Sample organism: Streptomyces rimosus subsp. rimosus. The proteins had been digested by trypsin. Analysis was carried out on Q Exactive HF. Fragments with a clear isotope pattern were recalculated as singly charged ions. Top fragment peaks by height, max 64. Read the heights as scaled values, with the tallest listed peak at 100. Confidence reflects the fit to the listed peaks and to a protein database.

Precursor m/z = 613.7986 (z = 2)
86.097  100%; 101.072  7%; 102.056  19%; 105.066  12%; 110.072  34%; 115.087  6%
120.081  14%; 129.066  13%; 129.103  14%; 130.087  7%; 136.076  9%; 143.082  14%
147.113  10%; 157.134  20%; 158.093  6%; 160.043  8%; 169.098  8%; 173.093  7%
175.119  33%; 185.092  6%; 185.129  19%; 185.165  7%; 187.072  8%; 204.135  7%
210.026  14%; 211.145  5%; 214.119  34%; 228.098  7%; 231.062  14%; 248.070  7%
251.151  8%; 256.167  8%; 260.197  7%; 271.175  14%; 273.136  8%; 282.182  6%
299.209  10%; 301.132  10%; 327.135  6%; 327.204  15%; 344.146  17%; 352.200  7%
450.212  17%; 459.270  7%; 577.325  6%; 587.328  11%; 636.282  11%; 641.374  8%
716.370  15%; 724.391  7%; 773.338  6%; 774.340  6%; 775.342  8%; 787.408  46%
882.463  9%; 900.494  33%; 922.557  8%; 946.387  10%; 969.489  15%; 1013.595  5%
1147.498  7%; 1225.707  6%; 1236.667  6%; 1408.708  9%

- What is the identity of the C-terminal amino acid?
  Lysine, written K.

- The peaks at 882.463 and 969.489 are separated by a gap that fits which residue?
  A gap of 87.026 fits serine (S), residue mass 87.032.

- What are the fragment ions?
    147.113 y1
  260.197 y2
  577.325 y5
  724.391 y6
  882.463 y8
  969.489 y9
  129.066 b2
  129.103 y1-H2O
  130.087 y1-NH3
  327.135 b4-H2O
  101.072 a2
  86.097 immonium L/I
  102.056 immonium E
  120.081 immonium F

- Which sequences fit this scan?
  * AGESGTFTSELK (secure)

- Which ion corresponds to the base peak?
  It is immonium L/I at m/z 86.097: the immonium ion of leucine or isoleucine.

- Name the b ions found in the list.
  b2.

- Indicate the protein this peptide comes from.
  Trigger factor (tig, A0ABY3ZBJ6), residues 208 to 219.